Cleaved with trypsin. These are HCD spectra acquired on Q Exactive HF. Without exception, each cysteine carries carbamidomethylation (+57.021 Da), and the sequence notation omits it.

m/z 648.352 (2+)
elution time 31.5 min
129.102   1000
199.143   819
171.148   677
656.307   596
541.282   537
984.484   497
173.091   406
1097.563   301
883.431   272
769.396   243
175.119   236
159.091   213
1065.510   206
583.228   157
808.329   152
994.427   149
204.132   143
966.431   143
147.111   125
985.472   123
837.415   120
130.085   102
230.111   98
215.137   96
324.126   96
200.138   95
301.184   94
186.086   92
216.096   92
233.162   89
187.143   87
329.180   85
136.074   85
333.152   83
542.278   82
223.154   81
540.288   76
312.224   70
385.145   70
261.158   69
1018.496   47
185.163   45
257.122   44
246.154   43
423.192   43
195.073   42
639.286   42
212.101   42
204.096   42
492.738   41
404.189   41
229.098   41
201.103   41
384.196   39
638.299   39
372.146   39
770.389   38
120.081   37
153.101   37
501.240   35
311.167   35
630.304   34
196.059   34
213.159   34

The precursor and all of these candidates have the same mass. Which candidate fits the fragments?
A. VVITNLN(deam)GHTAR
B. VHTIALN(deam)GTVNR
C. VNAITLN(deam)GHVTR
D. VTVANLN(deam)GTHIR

VVITNLN(deam)GHTAR (A).

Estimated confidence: 99%
Ions assigned:
  171.148 a2+
  173.091 internal-TA
  175.119 y1+
  185.163 internal-VI-CO
  187.143 internal-IT-CO
  199.143 b2+
  213.159 internal-VI
  215.137 internal-IT
  216.096 internal-TN
  246.154 y2+
  311.167 internal-ITN-H2O
  312.224 b3+
  329.180 internal-ITN
  492.738 y9++
  540.288 y10-H2O++
  541.282 y5+
  638.299 y6-H2O+
  639.286 y6-NH3+
  656.307 y6+
  769.396 y7+
  883.431 y8+
  984.484 y9+
  1097.563 y10+